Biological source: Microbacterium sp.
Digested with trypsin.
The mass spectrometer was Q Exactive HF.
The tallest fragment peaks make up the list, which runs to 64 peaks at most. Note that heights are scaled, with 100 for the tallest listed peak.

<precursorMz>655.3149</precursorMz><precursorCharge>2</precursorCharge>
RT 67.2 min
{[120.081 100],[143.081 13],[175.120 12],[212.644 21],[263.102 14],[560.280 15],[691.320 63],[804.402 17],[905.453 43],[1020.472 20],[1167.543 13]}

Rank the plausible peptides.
{"AAFDTLMQEQR": 0.99}

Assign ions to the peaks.
- y1, 175.120
- y4, 560.280
- y5, 691.320
- y6, 804.402
- y7, 905.453
- y8, 1020.472
- y9, 1167.543
- b2, 143.081
- int. FD, 263.102
- imm F, 120.081

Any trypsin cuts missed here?
Missed cleavages: none.

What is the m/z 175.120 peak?
Identity of m/z 175.120: y1 - the last residue (R), charge 1+.

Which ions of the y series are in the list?
y1, y4, y5, y6, y7, y8 and y9.